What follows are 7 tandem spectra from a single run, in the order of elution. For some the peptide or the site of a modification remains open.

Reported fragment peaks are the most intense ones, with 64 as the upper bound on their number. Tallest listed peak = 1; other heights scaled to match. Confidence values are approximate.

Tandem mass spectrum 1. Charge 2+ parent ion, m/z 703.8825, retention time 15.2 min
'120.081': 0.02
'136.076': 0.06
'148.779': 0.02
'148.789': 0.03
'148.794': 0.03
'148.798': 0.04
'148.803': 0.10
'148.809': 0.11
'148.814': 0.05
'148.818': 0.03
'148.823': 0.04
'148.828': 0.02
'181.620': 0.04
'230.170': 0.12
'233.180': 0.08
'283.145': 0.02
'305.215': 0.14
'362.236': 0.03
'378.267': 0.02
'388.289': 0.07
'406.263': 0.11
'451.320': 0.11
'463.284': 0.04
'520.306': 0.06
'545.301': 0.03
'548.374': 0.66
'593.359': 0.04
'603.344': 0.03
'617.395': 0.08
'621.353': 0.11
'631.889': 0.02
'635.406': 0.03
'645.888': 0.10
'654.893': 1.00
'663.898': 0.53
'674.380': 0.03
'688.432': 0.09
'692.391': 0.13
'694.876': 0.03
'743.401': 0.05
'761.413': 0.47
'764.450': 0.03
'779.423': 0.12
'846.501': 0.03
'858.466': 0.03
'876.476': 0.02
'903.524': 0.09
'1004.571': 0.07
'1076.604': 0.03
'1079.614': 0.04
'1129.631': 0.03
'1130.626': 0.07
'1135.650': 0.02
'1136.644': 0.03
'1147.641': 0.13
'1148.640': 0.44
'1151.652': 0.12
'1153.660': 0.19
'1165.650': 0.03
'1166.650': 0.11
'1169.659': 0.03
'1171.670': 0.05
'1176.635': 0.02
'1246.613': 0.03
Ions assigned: y1 +K[TMTpro] 451.320 | y2 +P 548.374 | b1 +[TMTpro]-T 406.263 | b2 +G 463.284 | b3 +G 520.306 | b4 +T 621.353 | b5 +A 692.391 | y3-H3PO4 617.395 | y4-H3PO4 688.432 | y6-H3PO4 846.501 | y7-H3PO4 903.524 | b4-H2O 603.344 | b5-H2O 674.380 | b6-H3PO4 761.413 | b7-H3PO4 858.466 | a1 378.267 | a4 593.359 | precursor-H3PO4++ 654.893 | precursor-H2O++ 694.876 | cleaved tag 305.215
Possible identities:
1. [TMTpro]-TGGTAS[Phospho]PK[TMTpro], near certain
Modified residues: a TMTpro tag on the N-terminus, phosphorylation on S6 and a TMTpro tag on K8; Chemical formula: C45[13C]14H102N11[15N]4O21P; Matched intensity: 50%; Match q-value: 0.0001; Protein: Protein bassoon (Bsn, O88737); Protein positions: 430-437; Residues whose order the peaks leave open: none

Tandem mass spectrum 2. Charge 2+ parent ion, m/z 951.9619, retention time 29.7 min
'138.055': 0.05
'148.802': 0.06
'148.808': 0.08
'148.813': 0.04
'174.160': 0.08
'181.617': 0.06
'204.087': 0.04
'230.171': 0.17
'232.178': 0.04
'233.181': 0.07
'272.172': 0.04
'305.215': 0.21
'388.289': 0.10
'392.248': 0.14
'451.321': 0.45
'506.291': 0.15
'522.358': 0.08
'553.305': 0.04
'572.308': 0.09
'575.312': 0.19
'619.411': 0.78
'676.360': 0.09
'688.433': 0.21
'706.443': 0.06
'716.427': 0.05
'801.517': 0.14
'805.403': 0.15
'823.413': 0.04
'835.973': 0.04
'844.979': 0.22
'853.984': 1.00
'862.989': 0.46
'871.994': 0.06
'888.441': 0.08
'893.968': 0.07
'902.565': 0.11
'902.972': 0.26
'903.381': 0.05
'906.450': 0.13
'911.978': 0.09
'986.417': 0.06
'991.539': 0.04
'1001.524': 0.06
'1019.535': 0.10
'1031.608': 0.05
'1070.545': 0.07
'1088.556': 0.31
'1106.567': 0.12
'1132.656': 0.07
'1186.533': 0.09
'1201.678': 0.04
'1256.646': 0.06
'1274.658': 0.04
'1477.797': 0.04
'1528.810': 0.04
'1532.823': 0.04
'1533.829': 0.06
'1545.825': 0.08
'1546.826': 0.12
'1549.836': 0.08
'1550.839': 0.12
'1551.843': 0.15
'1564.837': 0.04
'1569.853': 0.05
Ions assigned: y1 +K[TMTpro] 451.321 | y2 +A 522.358 | y3 +P 619.411 | b1 +[TMTpro]-S 392.248 | b2 +N 506.291 | b5 +S[Phospho]TE 903.381 | y4-H3PO4 688.433 | y5-H3PO4 801.517 | y6-H3PO4 902.565 | y7-H3PO4 1031.608 | y8-H3PO4 1132.656 | b3-H3PO4 575.312 | b4-H3PO4 676.360 | b5-H3PO4 805.403 | b6-H3PO4 906.450 | b6-H2O 986.417 | b7-H3PO4 1019.535 | b8-H3PO4 1186.533 | precursor-H3PO4++ 902.972 | cleaved tag 305.215
Possible identities:
1. [TMTpro]-SNS[Phospho]TETLS[Phospho]PAK[TMTpro], near certain
Modified residues: a TMTpro tag on the N-terminus, phosphorylation on S3, phosphorylation on S8 and a TMTpro tag on K11; Chemical formula: C62[13C]14H131N15[15N]4O32P2; Matched intensity: 43%; Protein: Disintegrin and metalloproteinase domain-containing protein 22 (Adam22, Q9R1V6); Protein positions: 853-863; Residues whose order the peaks leave open: S3-E5, T6-S8

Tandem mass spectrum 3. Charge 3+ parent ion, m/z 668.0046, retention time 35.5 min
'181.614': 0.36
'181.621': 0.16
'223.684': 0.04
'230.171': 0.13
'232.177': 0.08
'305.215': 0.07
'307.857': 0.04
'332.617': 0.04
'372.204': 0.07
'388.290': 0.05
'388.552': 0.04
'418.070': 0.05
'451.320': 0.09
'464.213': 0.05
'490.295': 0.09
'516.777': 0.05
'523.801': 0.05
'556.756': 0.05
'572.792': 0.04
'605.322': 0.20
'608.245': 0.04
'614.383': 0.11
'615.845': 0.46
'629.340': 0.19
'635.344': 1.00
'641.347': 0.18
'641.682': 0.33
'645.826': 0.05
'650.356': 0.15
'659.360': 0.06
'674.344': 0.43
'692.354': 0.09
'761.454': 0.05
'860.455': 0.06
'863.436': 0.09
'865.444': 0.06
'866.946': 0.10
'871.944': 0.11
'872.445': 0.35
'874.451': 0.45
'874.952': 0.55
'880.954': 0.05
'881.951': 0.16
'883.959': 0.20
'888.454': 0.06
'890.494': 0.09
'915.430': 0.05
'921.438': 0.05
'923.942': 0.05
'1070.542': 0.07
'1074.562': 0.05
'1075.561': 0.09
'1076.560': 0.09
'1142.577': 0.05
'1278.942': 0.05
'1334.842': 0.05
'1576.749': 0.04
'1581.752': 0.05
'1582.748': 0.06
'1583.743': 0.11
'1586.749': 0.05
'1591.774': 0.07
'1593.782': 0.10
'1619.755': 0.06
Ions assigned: y1 +K[TMTpro] 451.320 | y2 +Y 614.383 | y3 +F 761.454 | y4 +E 890.494 | y5++ +R 523.801 | y7++ +PS 615.845 | b2 +[TMTpro]-GQ 490.295 | b3 +D 605.322 | b7++ 556.756 | y8-H3PO4++ 650.356 | b4-H3PO4 674.344 | b9-H3PO4++ 645.826 | precursor-H3PO4+++ 635.344 | cleaved tag 305.215
Possible identities:
1. [TMTpro]-GQDS[Phospho]PSREFYK[TMTpro], very likely
Modified residues: a TMTpro tag on the N-terminus, phosphorylation on S4 and a TMTpro tag on K11; Chemical formula: C73[13C]14H135N18[15N]4O29P; Matched intensity: 35%; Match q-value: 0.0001; Protein: Protocadherin gamma-C5 (Pcdhgc5, Q91XW9); Protein positions: 733-743; Residues whose order the peaks leave open: G1-Q2, P5-S6

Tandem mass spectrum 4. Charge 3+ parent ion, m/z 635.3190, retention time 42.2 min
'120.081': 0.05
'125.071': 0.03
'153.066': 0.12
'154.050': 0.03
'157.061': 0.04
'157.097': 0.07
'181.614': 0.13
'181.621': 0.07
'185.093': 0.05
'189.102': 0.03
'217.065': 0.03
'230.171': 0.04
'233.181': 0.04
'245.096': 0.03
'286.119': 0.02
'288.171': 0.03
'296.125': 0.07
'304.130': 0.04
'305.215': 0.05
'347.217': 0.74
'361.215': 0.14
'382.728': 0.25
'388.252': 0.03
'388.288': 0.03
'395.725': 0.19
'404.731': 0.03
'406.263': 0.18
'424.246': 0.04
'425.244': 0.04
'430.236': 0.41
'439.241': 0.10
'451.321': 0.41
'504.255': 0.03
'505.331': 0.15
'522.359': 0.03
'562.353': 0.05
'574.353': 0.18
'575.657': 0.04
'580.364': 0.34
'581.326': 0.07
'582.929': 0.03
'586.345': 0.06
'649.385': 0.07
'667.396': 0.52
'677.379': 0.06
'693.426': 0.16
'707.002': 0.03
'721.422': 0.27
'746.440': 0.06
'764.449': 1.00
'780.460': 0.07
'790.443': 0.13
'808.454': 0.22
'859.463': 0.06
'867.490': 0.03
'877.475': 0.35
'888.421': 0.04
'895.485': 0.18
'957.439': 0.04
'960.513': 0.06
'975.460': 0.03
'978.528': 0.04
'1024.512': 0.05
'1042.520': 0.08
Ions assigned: y1 +K[TMTpro] 451.321 | y2 +E 580.364 | y3 +S 667.396 | y4 +P 764.449 | y4++ 382.728 | b1 +[TMTpro]-T 406.263 | b2 +V 505.331 | y2-H2O 562.353 | y3-H2O 649.385 | y4-H2O 746.440 | b3-H3PO4 574.353 | b4-H3PO4 721.422 | b5-H3PO4 808.454 | b5-H2O 888.421 | b6-H3PO4 895.485 | b6-H2O 975.460 | b7-H3PO4 1042.520 | internal PS-CO 157.097 | internal PS 185.093 | internal M[Oxidation]P 245.096 | immonium F 120.081 | cleaved tag 305.215
Possible identities:
1. [TMTpro]-TVS[Phospho]FSSM[Oxidation]PSEK[TMTpro], near certain
Modified residues: a TMTpro tag on the N-terminus, phosphorylation on S3, oxidation on M7 and a TMTpro tag on K11; Chemical formula: C67[13C]14H133N14[15N]4O29PS; Matched intensity: 53%; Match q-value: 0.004; Protein: Inactive phospholipase C-like protein 1 (Plcl1, Q3USB7); Protein positions: 94-104; Residues whose order the peaks leave open: S3-M7

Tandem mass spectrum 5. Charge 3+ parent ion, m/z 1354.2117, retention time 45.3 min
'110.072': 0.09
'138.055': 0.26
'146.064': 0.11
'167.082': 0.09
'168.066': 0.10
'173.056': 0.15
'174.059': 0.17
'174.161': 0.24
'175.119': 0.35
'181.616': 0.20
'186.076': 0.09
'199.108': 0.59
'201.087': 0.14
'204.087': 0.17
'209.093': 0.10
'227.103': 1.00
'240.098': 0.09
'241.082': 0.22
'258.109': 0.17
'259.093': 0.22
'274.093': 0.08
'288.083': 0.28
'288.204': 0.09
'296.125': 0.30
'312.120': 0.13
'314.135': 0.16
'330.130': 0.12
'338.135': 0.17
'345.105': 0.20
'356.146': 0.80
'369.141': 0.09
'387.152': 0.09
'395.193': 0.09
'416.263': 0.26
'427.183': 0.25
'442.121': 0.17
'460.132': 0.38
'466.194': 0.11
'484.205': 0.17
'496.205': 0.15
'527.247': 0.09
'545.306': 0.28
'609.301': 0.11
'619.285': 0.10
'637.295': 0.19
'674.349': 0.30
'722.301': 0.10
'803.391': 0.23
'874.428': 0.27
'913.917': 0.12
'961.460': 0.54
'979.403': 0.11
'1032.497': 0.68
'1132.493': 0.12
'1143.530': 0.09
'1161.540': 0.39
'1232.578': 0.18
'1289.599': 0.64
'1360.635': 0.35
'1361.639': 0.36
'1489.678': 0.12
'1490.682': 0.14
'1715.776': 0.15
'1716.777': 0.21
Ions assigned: y1 +R 175.119 | y2 +L 288.204 | y3 +Q 416.263 | y4 +E 545.306 | y5 +E 674.349 | y6 +E 803.391 | y7 +A 874.428 | y8 +S 961.460 | y9 +A 1032.497 | y10 +E 1161.540 | y11 +A 1232.578 | y12 +G 1289.599 | y13 +A 1360.635 | y14 +E 1489.678 | y16 +PE 1715.776 | b1 +[Acetyl]-M 174.059 | y10-H2O 1143.530 | a1 146.064 | internal EAG-H2O 240.098 | internal EAG 258.109 | internal DGD 288.083 | internal PES-H2O 296.125 | internal EEA-H2O 312.120 | internal PES 314.135 | internal EEA 330.130 | internal PEE-H2O 338.135 | internal DGDG 345.105 | internal PEE 356.146 | internal EEQ-H2O 369.141 | internal EEQ 387.152 | internal PEEA 427.183 | internal PEEQ 484.205 | internal PESVSH 637.295 | immonium H 110.072 | y13 13C 1361.639 | y14 13C 1490.682 | y16 13C 1716.777
Possible identities:
1. [Acetyl]-MDGDGDPESVSHPEEAS[Phospho]PEEQPEEAGAEASAEEEQLR, toss-up
2. [Acetyl]-MDGDGDPES[Phospho]VSHPEEASPEEQPEEAGAEASAEEEQLR, long shot
3. [Acetyl]-MDGDGDPESVS[Phospho]HPEEASPEEQPEEAGAEASAEEEQLR, long shot
Protein: F-box only protein 2 (Fbxo2, Q80UW2); Protein positions: 1-37

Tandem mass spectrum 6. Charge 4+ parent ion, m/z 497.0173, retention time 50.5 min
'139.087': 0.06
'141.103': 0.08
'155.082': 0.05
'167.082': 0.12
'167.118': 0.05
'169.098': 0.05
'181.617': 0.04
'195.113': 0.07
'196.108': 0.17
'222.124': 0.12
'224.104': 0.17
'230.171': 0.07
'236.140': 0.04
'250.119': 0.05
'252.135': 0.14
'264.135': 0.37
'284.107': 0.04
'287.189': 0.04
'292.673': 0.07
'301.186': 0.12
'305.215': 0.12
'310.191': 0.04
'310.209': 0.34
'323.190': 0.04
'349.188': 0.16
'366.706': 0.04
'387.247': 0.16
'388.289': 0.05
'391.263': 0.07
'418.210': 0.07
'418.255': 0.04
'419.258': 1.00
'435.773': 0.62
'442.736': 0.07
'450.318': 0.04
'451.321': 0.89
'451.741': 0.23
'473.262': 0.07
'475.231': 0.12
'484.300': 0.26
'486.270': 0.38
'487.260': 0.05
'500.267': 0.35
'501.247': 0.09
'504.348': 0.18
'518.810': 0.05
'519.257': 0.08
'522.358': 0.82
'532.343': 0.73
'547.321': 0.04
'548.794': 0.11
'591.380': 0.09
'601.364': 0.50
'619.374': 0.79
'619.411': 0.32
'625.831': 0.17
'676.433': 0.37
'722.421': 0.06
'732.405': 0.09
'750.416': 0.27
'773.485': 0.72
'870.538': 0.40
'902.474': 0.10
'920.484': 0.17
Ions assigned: y1 +K[TMTpro] 451.321 | y2 +A 522.358 | y3 +P 619.411 | y3++ 310.209 | y4 +G 676.433 | y5 +P 773.485 | y5++ 387.247 | y6 +P 870.538 | y6++ 435.773 | y7++ +P 484.300 | b1 +[TMTpro]-N 419.258 | b2 +L 532.343 | b3 +S 619.374 | b4 +M 750.416 | y8-H3PO4++ 518.810 | b3-H2O 601.364 | b4-H2O 732.405 | b6-H3PO4 920.484 | a1 391.263 | a2 504.348 | a3 591.380 | a4 722.421 | internal PA-CO 141.103 | internal PG 155.082 | internal PP-CO 167.118 | internal PA 169.098 | internal PP 195.113 | internal PPG 252.135 | internal PPPG 349.188 | cleaved tag 305.215
Possible identities:
1. [TMTpro]-NLSMTS[Phospho]PPPGPAK[TMTpro], very likely
2. [TMTpro]-NLSMT[Phospho]SPPPGPAK[TMTpro], long shot
Modified residues: a TMTpro tag on the N-terminus, phosphorylation on S6 and a TMTpro tag on K13; Chemical formula: C72[13C]14H144N17[15N]4O27PS; Matched intensity: 73%; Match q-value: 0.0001; Protein: Jouberin (Ahi1, Q8K3E5); Protein positions: 851-863; Residues whose order the peaks leave open: T5-S6

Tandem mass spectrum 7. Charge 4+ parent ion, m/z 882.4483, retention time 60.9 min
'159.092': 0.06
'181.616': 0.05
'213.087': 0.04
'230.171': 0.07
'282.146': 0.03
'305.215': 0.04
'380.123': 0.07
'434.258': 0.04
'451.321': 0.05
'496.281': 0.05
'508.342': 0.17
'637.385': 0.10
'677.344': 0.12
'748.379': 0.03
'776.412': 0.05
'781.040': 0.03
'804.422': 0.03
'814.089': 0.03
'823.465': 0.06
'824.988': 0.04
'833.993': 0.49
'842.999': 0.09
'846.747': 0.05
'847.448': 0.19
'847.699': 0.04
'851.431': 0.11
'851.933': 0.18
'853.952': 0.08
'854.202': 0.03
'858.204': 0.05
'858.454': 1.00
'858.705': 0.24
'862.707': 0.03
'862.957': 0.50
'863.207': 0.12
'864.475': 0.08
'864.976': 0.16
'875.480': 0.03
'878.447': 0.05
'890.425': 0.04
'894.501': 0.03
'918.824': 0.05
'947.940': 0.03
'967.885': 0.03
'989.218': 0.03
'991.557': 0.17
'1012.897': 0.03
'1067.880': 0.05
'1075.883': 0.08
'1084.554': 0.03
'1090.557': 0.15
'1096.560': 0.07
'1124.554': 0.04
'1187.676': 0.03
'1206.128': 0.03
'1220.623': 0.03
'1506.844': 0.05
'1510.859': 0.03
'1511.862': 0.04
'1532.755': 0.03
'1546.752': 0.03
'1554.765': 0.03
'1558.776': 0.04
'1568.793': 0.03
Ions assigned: y1 +K[TMTpro] 451.321 | y2 +G 508.342 | y3 +E 637.385 | y4 +W 823.465 | y5 +A 894.501 | y6 +P 991.557 | y6++ 496.281 | y8 +PV 1187.676 | y13++ 864.475 | b1 +[TMTpro]-E 434.258 | b3 +QD 677.344 | b4 +V 776.412 | b5 +V 875.480 | b5-NH3 858.454 | b12-H3PO4++ 851.431 | immonium W 159.092 | cleaved tag 305.215 | b12-H3PO4++ 13C 851.933
Possible identities:
1. [TMTpro]-EQDVVQGWRETS[Phospho]PTRGEPVPAWEGK[TMTpro], very likely
2. [TMTpro]-EQDVVQGWRET[Phospho]SPTRGEPVPAWEGK[TMTpro], long shot
Modified residues: a TMTpro tag on the N-terminus, phosphorylation on S12 and a TMTpro tag on K25; Chemical formula: C140[13C]14H239N38[15N]4O50P; Matched intensity: 40%; Protein: Microtubule-associated protein 1A (Map1a, Q9QYR6); Protein positions: 1623-1647; Residues whose order the peaks leave open: Q2-D3, Q6-S12, P13-E17, P18-V19

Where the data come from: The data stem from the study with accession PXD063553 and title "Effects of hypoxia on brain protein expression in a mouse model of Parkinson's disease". Derived from Mus musculus. Conditions of this sample: strain: C57BL/6J; material: substantia nigra; extract: phosphopeptide enrichment (Fe-NTA); method: TMTpro multiplex, Orbitrap LC-MS/MS; mixed conditions: alpha-synuclein monomer or preformed fibril injection, normoxia (21% oxygen) or hypoxia (11% oxygen). The protein sample was treated with trypsin for digestion. Precursor fragmentation: HCD.